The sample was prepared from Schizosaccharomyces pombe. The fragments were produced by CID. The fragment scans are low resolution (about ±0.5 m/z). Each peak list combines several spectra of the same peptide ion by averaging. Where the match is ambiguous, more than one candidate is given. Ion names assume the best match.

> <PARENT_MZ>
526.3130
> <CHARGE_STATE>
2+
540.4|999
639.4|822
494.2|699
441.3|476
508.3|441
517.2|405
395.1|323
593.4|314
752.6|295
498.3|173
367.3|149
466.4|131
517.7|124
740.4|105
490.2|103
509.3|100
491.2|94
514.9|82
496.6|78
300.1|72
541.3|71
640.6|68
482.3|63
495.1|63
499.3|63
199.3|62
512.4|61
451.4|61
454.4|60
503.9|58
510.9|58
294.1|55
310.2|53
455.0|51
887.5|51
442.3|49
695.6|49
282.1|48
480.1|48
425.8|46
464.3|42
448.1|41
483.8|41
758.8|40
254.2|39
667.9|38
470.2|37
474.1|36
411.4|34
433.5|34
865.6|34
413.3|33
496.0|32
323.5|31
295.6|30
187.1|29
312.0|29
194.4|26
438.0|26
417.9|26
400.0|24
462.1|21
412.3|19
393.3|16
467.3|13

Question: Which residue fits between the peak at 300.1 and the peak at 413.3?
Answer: A gap of 113.2 fits leucine or isoleucine (L/I), residue mass 113.1.

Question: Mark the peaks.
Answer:
m/z 187.1: b2
m/z 282.1: b3-H2O
m/z 300.1: b3
m/z 413.3: b4
m/z 441.3: y3
m/z 442.3: y3 M+1
m/z 512.4: b5
m/z 517.2: precursor-H2O++
m/z 540.4: y4
m/z 541.3: y4 M+1
m/z 593.4: b6-H2O
m/z 639.4: y5
m/z 640.6: y5 M+1
m/z 740.4: b7-H2O
m/z 752.6: y6
m/z 865.6: y7
m/z 887.5: b8-H2O

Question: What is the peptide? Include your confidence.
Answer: EGIIVVFFK, 99%

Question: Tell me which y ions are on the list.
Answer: y3, y4, y5, y6 and y7.

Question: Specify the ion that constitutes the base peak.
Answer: m/z 540.4: y4, the last 4 residues (VFFK), charge 1+.

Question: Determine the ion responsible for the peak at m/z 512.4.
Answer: The annotation at m/z 512.4 is b5, which stands for the first 5 residues (EGIIV), charge 1+.